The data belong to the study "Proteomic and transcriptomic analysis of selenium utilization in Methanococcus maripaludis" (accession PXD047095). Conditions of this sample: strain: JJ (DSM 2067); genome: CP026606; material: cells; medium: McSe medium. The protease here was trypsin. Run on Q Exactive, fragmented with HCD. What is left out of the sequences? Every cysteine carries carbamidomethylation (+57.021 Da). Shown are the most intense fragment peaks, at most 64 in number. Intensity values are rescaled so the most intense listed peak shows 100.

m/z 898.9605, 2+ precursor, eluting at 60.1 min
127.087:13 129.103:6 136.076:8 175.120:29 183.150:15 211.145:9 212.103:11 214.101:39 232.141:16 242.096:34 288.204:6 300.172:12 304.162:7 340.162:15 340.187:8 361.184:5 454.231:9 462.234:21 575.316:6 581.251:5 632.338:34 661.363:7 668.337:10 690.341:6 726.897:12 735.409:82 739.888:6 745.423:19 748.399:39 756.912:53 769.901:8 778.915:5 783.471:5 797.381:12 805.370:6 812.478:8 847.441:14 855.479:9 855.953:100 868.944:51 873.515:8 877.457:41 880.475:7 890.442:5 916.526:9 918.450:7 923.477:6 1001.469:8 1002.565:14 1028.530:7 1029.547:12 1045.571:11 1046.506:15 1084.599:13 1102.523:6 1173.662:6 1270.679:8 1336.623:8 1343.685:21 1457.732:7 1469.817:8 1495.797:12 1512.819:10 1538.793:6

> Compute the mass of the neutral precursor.
It comes to 1795.906 Da, via (m/z − 1.00728) × 2.

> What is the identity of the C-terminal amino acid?
Arginine, written R.

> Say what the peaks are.
175.120 = y1; 304.162 = y2; 462.234 = y4; 690.341 = y6; 805.370 = y7; 918.450 = y8; 1046.506 = y9; 1343.685 = y12; 1457.732 = y13; 211.145 = b2; 340.187 = b3; 454.231 = b4; 183.150 = a2; 890.442 = precursor-17^2

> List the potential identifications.
PIENPTVQIDVESAER
Posterior probability: 99%

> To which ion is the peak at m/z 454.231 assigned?
Peak at m/z 454.231, assigned b4: the first 4 residues (PIEN), charge 1+.

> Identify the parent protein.
Threonine--tRNA ligase (thrS, Q6M057), residues 434 to 449.

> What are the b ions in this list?
b2, b3 and b4.